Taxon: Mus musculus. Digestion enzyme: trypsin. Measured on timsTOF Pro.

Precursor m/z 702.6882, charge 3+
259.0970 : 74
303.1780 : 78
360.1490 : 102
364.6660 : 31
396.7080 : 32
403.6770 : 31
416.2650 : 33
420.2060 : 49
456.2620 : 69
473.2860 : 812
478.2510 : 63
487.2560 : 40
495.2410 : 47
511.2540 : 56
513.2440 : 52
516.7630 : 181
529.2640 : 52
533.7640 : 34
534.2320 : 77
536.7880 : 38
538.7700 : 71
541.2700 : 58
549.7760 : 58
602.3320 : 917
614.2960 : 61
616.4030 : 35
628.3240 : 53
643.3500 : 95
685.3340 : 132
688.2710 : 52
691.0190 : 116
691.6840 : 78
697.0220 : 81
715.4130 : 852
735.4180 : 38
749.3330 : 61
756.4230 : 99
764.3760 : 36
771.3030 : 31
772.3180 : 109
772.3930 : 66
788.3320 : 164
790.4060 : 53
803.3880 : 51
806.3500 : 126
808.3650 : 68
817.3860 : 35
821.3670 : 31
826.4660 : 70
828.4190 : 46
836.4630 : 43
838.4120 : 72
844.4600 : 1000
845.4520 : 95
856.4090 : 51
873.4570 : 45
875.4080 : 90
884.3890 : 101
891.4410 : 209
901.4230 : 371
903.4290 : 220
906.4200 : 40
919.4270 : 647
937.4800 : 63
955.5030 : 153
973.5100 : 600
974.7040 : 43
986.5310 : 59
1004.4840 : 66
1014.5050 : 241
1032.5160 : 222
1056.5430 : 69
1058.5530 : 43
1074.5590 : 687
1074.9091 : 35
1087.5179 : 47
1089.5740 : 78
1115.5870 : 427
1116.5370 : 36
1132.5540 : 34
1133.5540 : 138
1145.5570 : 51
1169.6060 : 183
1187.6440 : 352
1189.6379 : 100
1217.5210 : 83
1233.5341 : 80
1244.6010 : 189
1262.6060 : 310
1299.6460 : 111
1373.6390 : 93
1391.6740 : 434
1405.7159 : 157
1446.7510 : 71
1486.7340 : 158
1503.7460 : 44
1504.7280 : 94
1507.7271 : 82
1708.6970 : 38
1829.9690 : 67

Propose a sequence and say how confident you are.
EM[Oxidation]KETNGLLTEELEGLQR, 99%

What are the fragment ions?
844.4600 → y7
602.3320 → y5
715.4130 → y6
473.2860 → y4
1074.5590 → y9
919.4270 → b8
973.5100 → y8
1391.6740 → b12
901.4230 → b8-H2O
1187.6440 → y10
1262.6060 → b11
1014.5050 → b9-H2O
1032.5160 → b9
1244.6010 → b11-H2O
1169.6060 → y10-H2O
516.7630 → b9 2+
788.3320 → b7-H2O
1486.7340 → b13-H2O
955.5030 → y8-H2O
1133.5540 → b10
806.3500 → b7
1504.7280 → b13
1373.6390 → b12-H2O
697.0220 → precursor-NH3 3+
303.1780 → y2
534.2320 → b4
259.0970 → b4-NH3 2+
826.4660 → y7-H2O
1056.5430 → y9-H2O
456.2620 → y4-NH3
808.3650 → b14-H2O 2+
1829.9690 → y16
478.2510 → y8-H2O 2+
749.3330 → b6
529.2640 → y9-NH3 2+
487.2560 → y8 2+
1116.5370 → b10-NH3
817.3860 → b14 2+
416.2650 → y3
403.6770 → b7 2+

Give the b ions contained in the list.
b4, b6, b7, b8, b9, b10, b11, b12, b13 and b14.

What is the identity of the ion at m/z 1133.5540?
For m/z 1133.5540, the assignment is b10: the first 10 residues (EMKETNGLLT), charge 1+.